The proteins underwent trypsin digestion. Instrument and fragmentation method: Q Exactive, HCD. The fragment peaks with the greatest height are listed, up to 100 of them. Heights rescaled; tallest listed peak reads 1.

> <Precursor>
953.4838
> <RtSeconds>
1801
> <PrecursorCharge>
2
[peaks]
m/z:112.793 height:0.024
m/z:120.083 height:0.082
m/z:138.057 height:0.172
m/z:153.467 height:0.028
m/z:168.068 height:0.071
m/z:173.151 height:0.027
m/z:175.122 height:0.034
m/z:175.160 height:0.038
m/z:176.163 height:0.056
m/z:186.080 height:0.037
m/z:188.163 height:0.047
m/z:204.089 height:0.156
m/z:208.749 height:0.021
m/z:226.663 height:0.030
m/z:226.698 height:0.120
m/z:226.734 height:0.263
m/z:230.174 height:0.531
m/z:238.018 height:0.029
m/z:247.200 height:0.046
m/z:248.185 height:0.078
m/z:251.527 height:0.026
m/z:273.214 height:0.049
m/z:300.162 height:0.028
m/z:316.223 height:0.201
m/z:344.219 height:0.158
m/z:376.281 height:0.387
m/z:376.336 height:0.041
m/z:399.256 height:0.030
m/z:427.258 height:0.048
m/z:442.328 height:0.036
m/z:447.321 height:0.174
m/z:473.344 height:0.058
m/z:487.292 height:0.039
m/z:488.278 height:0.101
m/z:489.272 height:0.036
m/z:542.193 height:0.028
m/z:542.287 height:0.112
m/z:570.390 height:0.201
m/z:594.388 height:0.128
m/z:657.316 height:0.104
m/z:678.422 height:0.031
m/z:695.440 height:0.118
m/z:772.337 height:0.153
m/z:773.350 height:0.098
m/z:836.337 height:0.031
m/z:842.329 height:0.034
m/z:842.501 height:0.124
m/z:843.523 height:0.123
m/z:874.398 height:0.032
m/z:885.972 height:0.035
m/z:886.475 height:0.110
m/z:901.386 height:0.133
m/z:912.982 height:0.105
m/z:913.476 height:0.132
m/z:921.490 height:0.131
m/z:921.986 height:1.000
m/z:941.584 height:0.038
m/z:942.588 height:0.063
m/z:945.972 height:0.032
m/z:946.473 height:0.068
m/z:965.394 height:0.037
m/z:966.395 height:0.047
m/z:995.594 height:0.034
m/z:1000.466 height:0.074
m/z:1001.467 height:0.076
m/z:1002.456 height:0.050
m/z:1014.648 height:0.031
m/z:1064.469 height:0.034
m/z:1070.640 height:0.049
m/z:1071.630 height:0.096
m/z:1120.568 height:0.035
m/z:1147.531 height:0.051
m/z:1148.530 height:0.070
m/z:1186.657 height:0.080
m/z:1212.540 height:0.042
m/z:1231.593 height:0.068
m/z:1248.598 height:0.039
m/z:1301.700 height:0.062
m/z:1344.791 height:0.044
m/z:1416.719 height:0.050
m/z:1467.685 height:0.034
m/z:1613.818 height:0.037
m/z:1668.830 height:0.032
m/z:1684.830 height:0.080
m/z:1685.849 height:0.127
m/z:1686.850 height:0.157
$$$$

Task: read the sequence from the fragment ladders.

In neutral form, the 2+ precursor at m/z 953.4838 has a mass of 1904.953 Da.

Start at 19.018 (water plus a proton) and follow the y series from the C-terminus:
y1 376.281: +357.263 = K(+229.16)
y2 447.321: +71.040 = A
y3 594.388: +147.067 = F
y4 695.440: +101.052 = T
y5 842.501: +147.061 = F
y6 941.584: +99.083 = V
y7 1070.640: +129.056 = E
Delta mass, final y ion to intact peptide (MH+): 835.32 = a gap, left open

We read the b series from the N-terminus, starting from a proton (1.007):
b1 344.219: +343.212 = N with the terminal +229.16
b 836.337: +492.118 = a gap, left open
b 965.394: +129.057 = E
b 1064.469: +99.075 = V

Partial sequence: (tmt)-N[492.118 Da]EVFTFAK(tmt).

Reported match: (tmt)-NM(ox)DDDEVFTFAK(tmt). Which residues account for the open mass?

492.118 Da is M(ox)DDD, whose residues add up to 492.116.
The peptide's calculated mass is 1904.923 Da.

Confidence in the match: confident, 99%
Interpreted peaks:
376.28	y1 +K(tmt)
447.32	y2 +A
594.39	y3 +F
695.44	y4 +T
842.50	y5 +F
941.58	y6 +V
1070.64	y7 +E
344.22	b1 +(tmt)-N
836.34	b5
965.39	b6 +E
1064.47	b7 +V
678.42	y4-NH3
773.35	y11-NH3^2
427.26	b2-CH4SO
542.29	b3-CH4SO
657.32	b4-CH4SO
772.34	b5-CH4SO
901.39	b6-CH4SO
1000.47	b7-CH4SO
1147.53	b8-CH4SO
316.22	a1
921.49	precursor-CH4SO^2
120.08	imm F
230.17	intact tag
1001.47	b7-CH4SO M+1
1002.46	b7-CH4SO M+2
1148.53	b8-CH4SO M+1